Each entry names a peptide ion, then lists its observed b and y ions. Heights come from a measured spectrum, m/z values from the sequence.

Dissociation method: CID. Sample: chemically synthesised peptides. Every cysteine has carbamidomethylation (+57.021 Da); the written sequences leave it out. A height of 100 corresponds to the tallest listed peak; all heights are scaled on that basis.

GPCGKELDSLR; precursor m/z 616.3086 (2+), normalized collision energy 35
#1 mz=375.235 int=100 y3
#2 mz=917.505 int=95 y8
#3 mz=732.389 int=92 y6
#4 mz=857.382 int=81 b8
#5 mz=539.271 int=63 y9++
#6 mz=603.346 int=41 y5
#7 mz=587.798 int=40 y10++
#8 mz=1077.536 int=27 y9
#9 mz=315.112 int=26 b3
#10 mz=500.229 int=25 b5
#11 mz=490.262 int=24 y4
#12 mz=860.484 int=24 y7
#13 mz=1057.498 int=20 b10
#14 mz=742.355 int=16 b7
#15 mz=372.134 int=12 b4
#16 mz=944.414 int=10 b9
#17 mz=629.271 int=8 b6
#18 mz=459.256 int=6 y8++
#19 mz=288.203 int=5 y2
#20 mz=472.711 int=5 b9++
#21 mz=430.745 int=4 y7++
#22 mz=175.119 int=3 y1
#23 mz=529.253 int=3 b10++
#24 mz=429.195 int=2 b8++
#25 mz=302.177 int=1 y5++

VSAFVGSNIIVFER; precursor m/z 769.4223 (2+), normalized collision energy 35
#1 mz=1034.563 int=100 y9
#2 mz=451.230 int=41 y3
#3 mz=550.298 int=40 y4
#4 mz=1133.631 int=32 y10
#5 mz=663.382 int=27 y5
#6 mz=1087.615 int=21 b11
#7 mz=988.546 int=19 b10
#8 mz=977.541 int=16 y8
#9 mz=405.213 int=15 b4
#10 mz=504.282 int=15 b5
#11 mz=875.462 int=12 b9
#12 mz=890.509 int=11 y7
#13 mz=640.854 int=10 y11++
#14 mz=776.466 int=10 y6
#15 mz=561.303 int=7 b6
#16 mz=676.372 int=7 y12++
#17 mz=1234.683 int=7 b12
#18 mz=304.162 int=6 y2
#19 mz=1363.726 int=6 b13
#20 mz=1280.700 int=5 y11
#21 mz=719.888 int=4 y13++
#22 mz=648.335 int=3 b7
#23 mz=489.274 int=2 y8++
#24 mz=567.319 int=2 y10++
#25 mz=762.378 int=1 b8
#26 mz=1351.737 int=1 y12

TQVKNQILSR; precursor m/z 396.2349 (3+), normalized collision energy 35
#1 mz=479.296 int=100 y8++
#2 mz=375.235 int=41 y3
#3 mz=230.114 int=17 b2
#4 mz=429.761 int=10 y7++
#5 mz=350.193 int=7 b6++
#6 mz=406.735 int=7 b7++
#7 mz=699.378 int=6 b6
#8 mz=262.151 int=5 y2
#9 mz=488.319 int=5 y4
#10 mz=329.182 int=3 b3
#11 mz=543.325 int=3 y9++
#12 mz=730.421 int=2 y6

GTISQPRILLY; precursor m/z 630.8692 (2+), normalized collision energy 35
#1 mz=774.487 int=100 y6
#2 mz=540.332 int=68 b10++
#3 mz=966.573 int=39 b9
#4 mz=295.165 int=22 y2
#5 mz=487.251 int=19 b5
#6 mz=989.578 int=16 y8
#7 mz=1079.657 int=16 b10
#8 mz=483.790 int=11 b9++
#9 mz=551.835 int=11 y9++
#10 mz=902.546 int=10 y7
#11 mz=853.489 int=9 b8
#12 mz=359.193 int=8 b4
#13 mz=451.777 int=7 y7++
#14 mz=602.358 int=4 y10++
#15 mz=182.081 int=3 y1
#16 mz=408.249 int=3 y3
#17 mz=495.293 int=3 y8++
#18 mz=740.405 int=3 b7
#19 mz=272.160 int=2 b3
#20 mz=339.221 int=2 y5++
#21 mz=677.434 int=2 y5
#22 mz=427.248 int=1 b8++
#23 mz=521.333 int=1 y4
#24 mz=584.304 int=1 b6
#25 mz=1102.662 int=1 y9

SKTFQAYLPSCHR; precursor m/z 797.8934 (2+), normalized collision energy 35
#1 mz=656.293 int=100 y5
#2 mz=939.493 int=42 b8
#3 mz=769.377 int=34 y6
#4 mz=932.441 int=27 y7
#5 mz=1003.478 int=27 y8
#6 mz=754.377 int=22 y12++
#7 mz=690.330 int=15 y11++
#8 mz=1131.536 int=13 y9
#9 mz=826.409 int=12 b7
#10 mz=663.346 int=9 b6
#11 mz=1278.605 int=8 y10
#12 mz=559.241 int=6 y4
#13 mz=639.806 int=5 y10++
#14 mz=464.250 int=4 b4
#15 mz=1420.668 int=4 b12
#16 mz=592.309 int=3 b5
#17 mz=1379.652 int=3 y11
#18 mz=312.178 int=2 y2
#19 mz=317.182 int=2 b3
#20 mz=470.250 int=2 b8++
#21 mz=472.209 int=2 y3
#22 mz=566.272 int=2 y9++
#23 mz=642.308 int=2 b11++
#24 mz=710.838 int=2 b12++
#25 mz=1036.546 int=2 b9
#26 mz=1283.609 int=2 b11
#27 mz=466.724 int=1 y7++
#28 mz=562.293 int=1 b10++

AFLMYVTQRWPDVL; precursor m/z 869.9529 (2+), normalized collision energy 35
#1 mz=1296.656 int=100 b10
#2 mz=804.406 int=89 b13++
#3 mz=1110.576 int=59 b9
#4 mz=443.250 int=49 y4
#5 mz=629.329 int=48 y5
#6 mz=785.430 int=30 y6
#7 mz=1014.537 int=23 y8
#8 mz=725.369 int=18 b6
#9 mz=648.832 int=13 b10++
#10 mz=697.358 int=11 b11++
#11 mz=754.871 int=11 b12++
#12 mz=913.489 int=11 y7
#13 mz=1113.605 int=11 y9
#14 mz=834.434 int=10 y13++
#15 mz=954.475 int=10 b8
#16 mz=1276.668 int=10 y10
#17 mz=626.301 int=8 b5
#18 mz=826.417 int=8 b7
#19 mz=760.900 int=7 y12++
#20 mz=555.792 int=5 b9++
#21 mz=704.358 int=5 y11++
#22 mz=332.197 int=3 b3
#23 mz=463.237 int=3 b4
#24 mz=638.838 int=3 y10++
#25 mz=1407.709 int=2 y11

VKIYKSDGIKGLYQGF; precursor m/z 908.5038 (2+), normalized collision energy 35
#1 mz=797.454 int=100 b14++
#2 mz=1184.595 int=82 y11
#3 mz=834.472 int=73 b7
#4 mz=982.536 int=72 y9
#5 mz=1004.578 int=67 b9
#6 mz=812.430 int=54 y7
#7 mz=794.922 int=52 y14++
#8 mz=825.964 int=52 b15++
#9 mz=1302.778 int=52 b12
#10 mz=1132.672 int=48 b10
#11 mz=1465.841 int=34 b13
#12 mz=1312.690 int=33 y12
#13 mz=1475.753 int=33 y13
#14 mz=632.413 int=26 b5
#15 mz=1097.563 int=21 y10
#16 mz=504.318 int=15 b4
#17 mz=733.424 int=15 b13++
#18 mz=891.493 int=15 b8
#19 mz=1588.837 int=15 y14
#20 mz=684.335 int=13 y6
#21 mz=858.970 int=12 y15++
#22 mz=341.255 int=11 b3
#23 mz=738.380 int=11 y13++
#24 mz=514.230 int=9 y4
#25 mz=719.445 int=8 b6
#26 mz=1189.694 int=7 b11
#27 mz=656.848 int=6 y12++
#28 mz=351.166 int=5 y3
#29 mz=925.514 int=5 y8
#30 mz=627.314 int=4 y5
#31 mz=651.893 int=4 b12++
#32 mz=463.261 int=1 y8++
#33 mz=566.840 int=1 b10++

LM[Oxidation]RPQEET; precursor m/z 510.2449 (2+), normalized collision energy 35
#1 mz=450.716 int=100 b7++
#2 mz=603.262 int=13 y5
#3 mz=417.228 int=12 b3
#4 mz=759.363 int=12 y6
#5 mz=771.382 int=9 b6
#6 mz=642.339 int=7 b5
#7 mz=386.195 int=5 b6++
#8 mz=900.424 int=4 b7
#9 mz=249.108 int=2 y2
#10 mz=378.151 int=2 y3
#11 mz=261.127 int=1 b2
#12 mz=453.703 int=1 y7++

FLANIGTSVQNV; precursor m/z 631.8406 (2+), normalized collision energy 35
#1 mz=704.357 int=100 y7
#2 mz=559.324 int=91 b5
#3 mz=817.441 int=34 y8
#4 mz=546.288 int=32 y5
#5 mz=446.240 int=26 b4
#6 mz=1031.552 int=25 b10
#7 mz=717.393 int=19 b7
#8 mz=360.188 int=18 y3
#9 mz=931.484 int=18 y9
#10 mz=232.129 int=14 y2
#11 mz=332.197 int=12 b3
#12 mz=459.256 int=10 y4
#13 mz=903.493 int=10 b9
#14 mz=261.160 int=9 b2
#15 mz=616.345 int=9 b6
#16 mz=1115.605 int=7 y11
#17 mz=647.336 int=6 y6
#18 mz=1002.521 int=5 y10
#19 mz=1145.595 int=5 b11
#20 mz=804.425 int=3 b8

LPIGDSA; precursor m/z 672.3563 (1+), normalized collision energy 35
#1 mz=559.272 int=100 y6
#2 mz=496.277 int=79 b5
#3 mz=583.309 int=35 b6
#4 mz=324.228 int=23 b3
#5 mz=211.144 int=9 b2
#6 mz=381.250 int=9 b4
#7 mz=462.219 int=9 y5

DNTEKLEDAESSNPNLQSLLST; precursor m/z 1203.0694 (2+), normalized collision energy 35
#1 mz=1433.603 int=100 b13
#2 mz=972.536 int=88 y9
#3 mz=1100.024 int=72 b20++
#4 mz=1145.496 int=66 b10
#5 mz=1086.579 int=41 y10
#6 mz=1319.560 int=39 b12
#7 mz=1143.540 int=37 b21++
#8 mz=1260.643 int=36 y12
#9 mz=1043.482 int=24 b19++
#10 mz=973.489 int=23 y18++
#11 mz=1016.453 int=23 b9
#12 mz=1088.534 int=23 y20++
#13 mz=945.416 int=20 b8
#14 mz=830.389 int=18 b7
#15 mz=1389.686 int=16 y13
#16 mz=1885.841 int=16 b17
#17 mz=1232.528 int=15 b11
#18 mz=1757.782 int=15 b16
#19 mz=1173.611 int=12 y11
#20 mz=1460.723 int=12 y14
#21 mz=1575.750 int=11 y15
#22 mz=701.346 int=8 b6
#23 mz=648.356 int=6 y6
#24 mz=1644.698 int=6 b15
#25 mz=1704.792 int=6 y16
#26 mz=986.940 int=5 b18++
#27 mz=1038.011 int=5 y19++
#28 mz=943.424 int=4 b17++
#29 mz=1817.876 int=4 y17
#30 mz=761.440 int=3 y7
#31 mz=1530.655 int=3 b14
#32 mz=1972.873 int=3 b18
#33 mz=460.167 int=2 b4
#34 mz=520.298 int=2 y5
#35 mz=588.262 int=2 b5
#36 mz=875.483 int=2 y8
#37 mz=879.395 int=2 b16++
#38 mz=1945.971 int=1 y18

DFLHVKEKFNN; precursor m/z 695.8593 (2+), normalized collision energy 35
#1 mz=629.833 int=100 b10++
#2 mz=638.346 int=100 y10++
#3 mz=612.314 int=50 b5
#4 mz=508.270 int=43 y8++
#5 mz=779.405 int=43 y6
#6 mz=878.473 int=40 y7
#7 mz=651.310 int=37 y5
#8 mz=513.246 int=32 b4
#9 mz=564.812 int=31 y9++
#10 mz=499.277 int=18 b8++
#11 mz=572.811 int=15 b9++
#12 mz=1015.532 int=15 y8
#13 mz=997.547 int=13 b8
#14 mz=522.267 int=12 y4
#15 mz=869.452 int=12 b7
#16 mz=247.104 int=9 y2
#17 mz=740.409 int=9 b6
#18 mz=263.103 int=7 b2
#19 mz=376.187 int=6 b3
#20 mz=394.172 int=6 y3
#21 mz=1144.615 int=4 b9
#22 mz=435.229 int=3 b7++
#23 mz=1128.616 int=3 y9
#24 mz=1258.658 int=3 b10
#25 mz=326.158 int=1 y5++
#26 mz=370.708 int=1 b6++
#27 mz=390.206 int=1 y6++

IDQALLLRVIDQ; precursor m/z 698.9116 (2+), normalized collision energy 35
#1 mz=1135.720 int=100 b10
#2 mz=625.877 int=54 b11++
#3 mz=262.103 int=42 y2
#4 mz=743.441 int=40 y6
#5 mz=630.357 int=37 y5
#6 mz=856.525 int=33 y7
#7 mz=1250.747 int=30 b11
#8 mz=1022.636 int=29 b9
#9 mz=654.382 int=26 b6
#10 mz=923.567 int=24 b8
#11 mz=568.364 int=20 b10++
#12 mz=474.256 int=19 y4
#13 mz=511.821 int=19 b9++
#14 mz=541.298 int=18 b5
#15 mz=767.466 int=16 b7
#16 mz=1040.646 int=13 y9
#17 mz=969.609 int=12 y8
#18 mz=375.187 int=10 y3
#19 mz=428.214 int=7 b4
#20 mz=357.177 int=5 b3
#21 mz=584.856 int=5 y10++
#22 mz=520.827 int=4 y9++
#23 mz=642.370 int=4 y11++
#24 mz=462.287 int=2 b8++
#25 mz=229.118 int=1 b2
#26 mz=485.308 int=1 y8++